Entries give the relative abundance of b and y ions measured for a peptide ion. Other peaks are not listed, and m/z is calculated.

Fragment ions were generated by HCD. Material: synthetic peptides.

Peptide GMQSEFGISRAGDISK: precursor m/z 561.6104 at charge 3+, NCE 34
mz 147.113 intensity 0.85 y1, mz 189.069 intensity 0.33 b2,
mz 234.145 intensity 0.67 y2, mz 317.128 intensity 0.08 b3,
mz 347.229 intensity 0.42 y3, mz 417.227 intensity 0.18 y8++,
mz 473.769 intensity 0.18 y9++, mz 502.280 intensity 0.62 y10++,
mz 519.277 intensity 0.07 y5, mz 575.814 intensity 0.75 y11++,
mz 590.314 intensity 0.14 y6, mz 640.336 intensity 0.34 y12++,
mz 683.852 intensity 1.00 y13++, mz 747.881 intensity 0.31 y14++,
mz 833.448 intensity 0.32 y8, mz 946.532 intensity 0.05 y9,
mz 1003.553 intensity 0.35 y10, mz 1150.621 intensity 0.22 y11,
mz 1221.568 intensity 0.05 b12

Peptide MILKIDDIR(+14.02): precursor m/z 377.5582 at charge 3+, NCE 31
mz 189.135 intensity 0.12 y1, mz 245.132 intensity 0.03 b2,
mz 302.219 intensity 1.00 y2, mz 387.229 intensity 0.25 y6++,
mz 417.246 intensity 0.15 y3, mz 443.771 intensity 0.07 y7++,
mz 500.313 intensity 0.01 y8++, mz 532.273 intensity 0.28 y4,
mz 645.357 intensity 0.69 y5, mz 773.452 intensity 0.26 y6,
mz 886.536 intensity 0.05 y7

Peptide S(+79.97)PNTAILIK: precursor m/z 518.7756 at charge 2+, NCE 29
mz 147.113 intensity 0.96 y1, mz 260.197 intensity 0.43 y2,
mz 265.058 intensity 0.05 b2, mz 373.281 intensity 0.19 y3,
mz 435.276 intensity 0.50 y8++, mz 486.365 intensity 0.11 y4,
mz 557.402 intensity 0.20 y5, mz 658.450 intensity 1.00 y6,
mz 772.493 intensity 0.32 y7, mz 869.545 intensity 0.10 y8